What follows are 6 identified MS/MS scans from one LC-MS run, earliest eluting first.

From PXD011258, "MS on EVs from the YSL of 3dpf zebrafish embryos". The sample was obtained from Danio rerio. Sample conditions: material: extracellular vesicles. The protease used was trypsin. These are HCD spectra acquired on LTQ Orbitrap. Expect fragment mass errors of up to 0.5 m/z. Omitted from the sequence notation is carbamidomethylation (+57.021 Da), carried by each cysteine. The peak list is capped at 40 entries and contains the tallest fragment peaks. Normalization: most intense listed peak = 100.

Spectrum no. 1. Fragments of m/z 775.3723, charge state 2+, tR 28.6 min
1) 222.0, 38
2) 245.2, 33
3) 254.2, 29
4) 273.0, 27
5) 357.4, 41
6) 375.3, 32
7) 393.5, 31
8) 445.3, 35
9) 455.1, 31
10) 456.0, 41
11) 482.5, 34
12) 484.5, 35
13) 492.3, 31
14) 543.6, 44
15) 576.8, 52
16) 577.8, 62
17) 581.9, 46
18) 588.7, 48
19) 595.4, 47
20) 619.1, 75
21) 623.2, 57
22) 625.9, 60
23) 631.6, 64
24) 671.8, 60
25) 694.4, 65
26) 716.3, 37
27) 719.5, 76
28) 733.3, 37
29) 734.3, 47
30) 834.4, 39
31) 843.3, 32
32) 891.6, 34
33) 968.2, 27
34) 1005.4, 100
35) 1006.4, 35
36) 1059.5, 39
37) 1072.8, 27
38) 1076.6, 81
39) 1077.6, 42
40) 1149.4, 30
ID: SATDVANGDTPSTSVK (90%)
Share of listed intensity explained: 26%
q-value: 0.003
Matched peaks:
ion	m/z
y7	719.5
y8	834.4
y9	891.6
y10	1005.4
y11	1076.6
b4	375.3
b8	716.3
y10 13C	1006.4
y11 13C	1077.6

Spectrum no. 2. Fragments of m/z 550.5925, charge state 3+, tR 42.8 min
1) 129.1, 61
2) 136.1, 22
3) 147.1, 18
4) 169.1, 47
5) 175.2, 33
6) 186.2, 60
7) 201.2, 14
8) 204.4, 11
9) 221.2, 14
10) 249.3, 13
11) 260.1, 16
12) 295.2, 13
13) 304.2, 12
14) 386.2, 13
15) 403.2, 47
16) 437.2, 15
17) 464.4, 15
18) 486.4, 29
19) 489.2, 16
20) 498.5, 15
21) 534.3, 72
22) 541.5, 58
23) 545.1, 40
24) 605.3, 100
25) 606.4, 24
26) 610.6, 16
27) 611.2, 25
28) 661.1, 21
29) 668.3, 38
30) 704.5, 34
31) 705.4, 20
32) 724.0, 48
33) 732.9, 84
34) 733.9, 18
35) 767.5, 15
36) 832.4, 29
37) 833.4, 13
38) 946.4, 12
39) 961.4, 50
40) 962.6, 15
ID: GQEDMKEQVAMVER (99%)
Share of listed intensity explained: 61%
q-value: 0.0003
Matched peaks:
ion	m/z
y1	175.2
y2	304.2
y3	403.2
y4	534.3
y5	605.3
y6	704.5
y7	832.4
y8	961.4
y10++	611.2
y11++	668.3
y12++	732.9
y12+++	489.2
b2	186.2
b8	946.4
y3-NH3	386.2
b2-NH3	169.1
y5 13C	606.4
y6 13C	705.4
y7 13C	833.4
y8 13C	962.6

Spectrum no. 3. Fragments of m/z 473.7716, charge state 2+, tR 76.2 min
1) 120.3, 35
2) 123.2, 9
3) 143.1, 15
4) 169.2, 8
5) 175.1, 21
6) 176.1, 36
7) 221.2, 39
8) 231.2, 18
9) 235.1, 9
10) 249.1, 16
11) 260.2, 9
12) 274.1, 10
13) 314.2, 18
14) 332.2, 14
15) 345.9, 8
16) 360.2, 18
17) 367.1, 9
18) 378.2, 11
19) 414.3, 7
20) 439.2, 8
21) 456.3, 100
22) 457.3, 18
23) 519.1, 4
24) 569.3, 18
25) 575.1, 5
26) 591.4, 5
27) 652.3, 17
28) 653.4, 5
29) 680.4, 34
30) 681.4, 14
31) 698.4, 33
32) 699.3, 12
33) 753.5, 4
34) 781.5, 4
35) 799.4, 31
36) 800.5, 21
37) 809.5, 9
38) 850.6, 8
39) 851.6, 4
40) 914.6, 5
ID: FTELPLAR (99%)
Share of listed intensity explained: 52%
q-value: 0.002
Matched peaks:
ion	m/z
y1	175.1
y4	456.3
y5	569.3
y6	698.4
y7	799.4
b2	249.1
b3	378.2
y4-NH3	439.2
y7-H2O	781.5
b2-H2O	231.2
b3-H2O	360.2
a2	221.2
y4 13C	457.3
y6 13C	699.3

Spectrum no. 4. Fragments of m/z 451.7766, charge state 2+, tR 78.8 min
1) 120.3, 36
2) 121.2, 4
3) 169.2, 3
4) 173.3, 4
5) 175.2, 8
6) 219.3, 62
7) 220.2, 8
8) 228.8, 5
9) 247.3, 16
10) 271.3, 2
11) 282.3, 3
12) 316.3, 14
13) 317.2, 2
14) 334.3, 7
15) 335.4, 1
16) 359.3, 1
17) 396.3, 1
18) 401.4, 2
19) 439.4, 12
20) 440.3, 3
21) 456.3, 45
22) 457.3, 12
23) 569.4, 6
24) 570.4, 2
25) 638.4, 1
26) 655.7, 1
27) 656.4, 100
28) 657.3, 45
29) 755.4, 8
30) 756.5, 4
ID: FVSIPALR (99%)
Share of listed intensity explained: 84%
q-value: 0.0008
Matched peaks:
ion	m/z
y1	175.2
y3	359.3
y4	456.3
y4++	228.8
y5	569.4
y6	656.4
y7	755.4
b2	247.3
b3	334.3
y2-NH3	271.3
y4-NH3	439.4
y6-H2O	638.4
b3-H2O	316.3
a2	219.3
y4-NH3 13C	440.3
y4 13C	457.3
y5 13C	570.4
y6 13C	657.3
y7 13C	756.5

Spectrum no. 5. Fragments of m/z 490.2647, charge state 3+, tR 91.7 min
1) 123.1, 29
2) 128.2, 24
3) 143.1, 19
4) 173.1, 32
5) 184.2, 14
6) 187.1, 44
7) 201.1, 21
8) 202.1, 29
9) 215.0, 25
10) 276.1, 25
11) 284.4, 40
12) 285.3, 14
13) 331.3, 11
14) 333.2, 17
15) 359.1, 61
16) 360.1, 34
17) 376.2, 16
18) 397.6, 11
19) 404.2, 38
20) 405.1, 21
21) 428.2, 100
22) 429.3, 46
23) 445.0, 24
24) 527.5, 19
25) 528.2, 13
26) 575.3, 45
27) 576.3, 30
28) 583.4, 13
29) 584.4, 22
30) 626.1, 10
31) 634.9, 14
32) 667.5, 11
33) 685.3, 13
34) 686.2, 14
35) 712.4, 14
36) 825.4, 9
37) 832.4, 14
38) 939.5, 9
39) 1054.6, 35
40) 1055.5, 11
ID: VTTLDNLEHLWK (99%)
Share of listed intensity explained: 34%
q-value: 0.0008
Matched peaks:
ion	m/z
y2	333.2
y4	583.4
y5	712.4
y6	825.4
y6+++	276.1
y7	939.5
y8	1054.6
y9++	584.4
y10++	634.9
y11++	685.3
b2	201.1
y3-H2O	428.2
a2	173.1
y8 13C	1055.5

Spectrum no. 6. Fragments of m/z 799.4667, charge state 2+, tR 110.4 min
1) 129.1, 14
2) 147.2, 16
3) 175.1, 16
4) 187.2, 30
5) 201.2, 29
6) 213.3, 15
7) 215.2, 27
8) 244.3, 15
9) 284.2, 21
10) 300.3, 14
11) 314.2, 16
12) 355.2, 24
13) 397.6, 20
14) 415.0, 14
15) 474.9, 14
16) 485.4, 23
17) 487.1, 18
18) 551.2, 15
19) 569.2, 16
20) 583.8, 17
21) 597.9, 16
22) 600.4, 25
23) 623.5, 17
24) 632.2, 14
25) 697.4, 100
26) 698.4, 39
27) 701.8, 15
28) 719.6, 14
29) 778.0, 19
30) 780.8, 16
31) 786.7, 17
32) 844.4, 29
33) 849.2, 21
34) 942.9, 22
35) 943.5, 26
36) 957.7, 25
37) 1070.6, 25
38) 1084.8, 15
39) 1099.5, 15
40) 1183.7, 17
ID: TLSLILLM[Oxidation]PPEQVK (99%)
Share of listed intensity explained: 45%
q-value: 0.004
Matched peaks:
ion	m/z
y1	147.2
y5	600.4
y6	697.4
y7	844.4
y8	957.7
y9	1070.6
y10	1183.7
b2	215.2
y1-H2O	129.1
b3-H2O	284.2
b6-H2O	623.5
a2	187.2
y6 13C	698.4